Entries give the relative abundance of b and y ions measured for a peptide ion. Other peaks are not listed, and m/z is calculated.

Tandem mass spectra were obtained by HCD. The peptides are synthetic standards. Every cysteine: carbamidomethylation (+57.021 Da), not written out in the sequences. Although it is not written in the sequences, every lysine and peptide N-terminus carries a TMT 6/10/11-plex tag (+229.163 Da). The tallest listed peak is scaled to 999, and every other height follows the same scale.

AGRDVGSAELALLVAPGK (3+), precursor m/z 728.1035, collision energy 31
265.679|110 (y3++)
301.197|30 (y4++)
315.182|10 (b4++)
376.276|40 (y1)
433.297|40 (y2)
530.350|509 (y3)
536.783|50 (b9++)
593.325|80 (b10++)
601.387|280 (y4)
628.843|340 (b11++)
629.357|160 (b4)
685.385|559 (b12++)
700.456|170 (y5)
727.943|100 (y13++)
728.425|999 (b5)
741.927|500 (b13++)
777.477|20 (y14++)
791.462|270 (b14++)
813.540|70 (y6)
826.980|190 (b15++)
926.624|20 (y7)
1072.558|10 (b9)
1185.642|10 (b10)
1256.680|30 (b11)
1369.764|30 (b12)
1482.848|20 (b13)
1652.953|10 (b15)

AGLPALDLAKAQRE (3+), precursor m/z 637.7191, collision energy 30
301.207|50 (b1)
304.162|20 (y2)
358.229|40 (b2)
432.220|20 (y3)
466.280|20 (y6++)
471.313|200 (b3)
503.257|40 (y4)
522.822|999 (y7++)
580.335|30 (y8++)
639.403|120 (b5)
704.950|90 (b10++)
720.922|130 (y11++)
740.469|40 (b11++)
752.487|20 (b6)
777.464|10 (y12++)
804.498|30 (b12++)
805.975|70 (y13++)
860.515|20 (y5)
867.514|290 (b7)
931.552|20 (y6)

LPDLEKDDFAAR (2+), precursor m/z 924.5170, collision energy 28
175.119|220 (y1)
246.156|20 (y2)
317.193|40 (y3)
343.254|999 (b1)
464.262|769 (y4)
526.290|40 (y7++)
555.334|410 (b3)
579.289|460 (y5)
635.376|20 (b7++)
647.354|380 (y9++)
668.418|20 (b4)
692.890|50 (b8++)
694.315|40 (y6)
753.393|450 (y11++)
797.461|90 (b5)
801.943|20 (b10++)
837.461|60 (b11++)
1051.573|40 (y7)
1269.745|140 (b7)
1293.700|150 (y9)
1384.772|140 (b8)
1505.780|270 (y11)
1673.915|20 (b11)

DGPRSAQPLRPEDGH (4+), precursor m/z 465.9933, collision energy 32
156.077|444 (y1)
213.098|278 (y2)
328.190|55 (b4++)
345.197|444 (b1)
402.219|55 (b2)
436.584|166 (b10+++)
460.733|166 (y8++)
471.254|333 (b7++)
506.259|611 (y14+++)
511.949|111 (b12+++)
550.292|999 (b13+++)
554.221|111 (y5)
569.299|999 (b14+++)
576.322|55 (b9++)

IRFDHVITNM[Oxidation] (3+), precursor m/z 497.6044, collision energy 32
166.053|210 (y1)
280.096|50 (y2)
381.144|30 (y3)
381.229|410 (b4++)
449.758|609 (b5++)
499.293|999 (b6++)
555.835|450 (b7++)
606.359|140 (b8++)
663.380|230 (b9++)
761.451|130 (b4)
898.510|120 (b5)
997.578|40 (b6)

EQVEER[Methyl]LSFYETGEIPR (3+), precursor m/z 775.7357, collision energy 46
175.119|899 (y1)
193.132|30 (y3++)
272.172|969 (y2)
359.213|669 (b1)
385.256|420 (y3)
401.209|40 (y7++)
487.271|999 (b2)
507.775|50 (b6++)
514.298|60 (y4)
571.320|170 (y5)
586.340|480 (b3)
607.833|100 (b8++)
672.367|320 (y6)
681.367|130 (b9++)
715.382|420 (b4)
741.391|30 (y12++)
762.898|80 (b10++)
801.410|120 (y7)
805.912|20 (y13++)
827.420|120 (b11++)
844.425|190 (b5)
877.944|20 (b12++)
906.454|50 (b13++)
964.473|140 (y8)
1111.542|90 (y9)
1198.574|200 (y10)
1311.658|80 (y11)

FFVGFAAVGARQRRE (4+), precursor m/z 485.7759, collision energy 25
371.879|20 (y10+++)
420.902|20 (y11+++)
436.744|20 (y7++)
439.909|40 (y12+++)
486.278|999 (y8++)
521.797|60 (y9++)
524.307|50 (b2)
557.315|70 (y10++)
623.375|10 (b3)
630.850|20 (y11++)
659.360|50 (y12++)
680.397|50 (b4)
827.465|10 (b5)

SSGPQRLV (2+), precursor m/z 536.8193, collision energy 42
118.086|40 (y1)
231.170|90 (y2)
317.202|140 (b1)
387.271|40 (y3)
404.234|150 (b2)
421.738|470 (b6++)
461.256|999 (b3)
478.280|80 (b7++)
515.330|10 (y4)
558.308|20 (b4)
612.383|40 (y5)
669.404|90 (y6)
686.367|220 (b5)
756.436|120 (y7)

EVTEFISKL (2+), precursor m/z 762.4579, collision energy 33
359.213|999 (b1)
458.281|669 (b2)
489.360|210 (y2)
559.329|260 (b3)
576.392|599 (y3)
688.371|509 (b4)
689.476|250 (y4)
696.911|709 (b8++)
835.440|350 (b5)
948.524|250 (b6)
965.587|120 (y6)
1035.556|80 (b7)
1066.635|290 (y7)
1165.703|220 (y8)

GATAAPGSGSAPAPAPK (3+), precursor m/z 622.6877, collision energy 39
237.168|160 (y2++)
272.686|10 (y3++)
321.213|200 (y4++)
356.731|20 (y5++)
358.229|30 (b2)
376.276|160 (y1)
405.258|20 (y6++)
459.276|60 (b3)
473.328|999 (y2)
530.314|270 (b4)
544.366|100 (y3)
601.351|989 (b5)
641.418|480 (y4)
712.456|40 (y5)
755.425|60 (b7)
809.508|240 (y6)
842.457|30 (b8)
899.478|30 (b9)
986.510|80 (b10)
1057.548|90 (b11)